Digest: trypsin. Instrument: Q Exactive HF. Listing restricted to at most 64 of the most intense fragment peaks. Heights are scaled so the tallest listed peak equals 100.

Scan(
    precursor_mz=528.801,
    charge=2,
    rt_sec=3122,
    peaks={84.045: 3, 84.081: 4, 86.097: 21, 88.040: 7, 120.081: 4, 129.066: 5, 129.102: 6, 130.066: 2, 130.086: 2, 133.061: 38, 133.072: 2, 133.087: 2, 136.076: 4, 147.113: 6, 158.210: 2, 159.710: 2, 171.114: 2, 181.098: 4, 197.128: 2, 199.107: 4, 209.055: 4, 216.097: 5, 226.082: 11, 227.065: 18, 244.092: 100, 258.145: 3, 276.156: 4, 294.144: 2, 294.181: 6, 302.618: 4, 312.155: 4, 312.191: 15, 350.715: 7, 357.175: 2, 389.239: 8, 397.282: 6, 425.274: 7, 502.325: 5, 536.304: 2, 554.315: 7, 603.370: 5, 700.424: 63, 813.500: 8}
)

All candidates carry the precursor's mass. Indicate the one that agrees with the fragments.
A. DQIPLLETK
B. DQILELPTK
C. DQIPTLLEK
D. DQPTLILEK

C (DQIPTLLEK). The counts of b and y ions that match are 7 for A, 6 for B, 10 for C and 6 for D.

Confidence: 0.99
Peaks accounted for: 147.113 is y1; 276.156 is y2; 389.239 is y3; 502.325 is y4; 603.370 is y5; 700.424 is y6; 350.715 is y6^2+; 813.500 is y7; 244.092 is b2; 357.175 is b3; 129.102 is y1-H2O; 130.086 is y1-NH3; 258.145 is y2-H2O; 226.082 is b2-H2O; 227.065 is b2-NH3; 88.040 is a1; 216.097 is a2; 171.114 is PT-CO internal; 181.098 is PT-H2O internal; 199.107 is PT internal; 294.181 is IPT-H2O internal; 312.191 is IPT internal; 425.274 is IPTL internal; 554.315 is PTLLE internal; 84.045 is E-H2O immonium; 84.081 is K-NH3 immonium; 86.097 is L/I immonium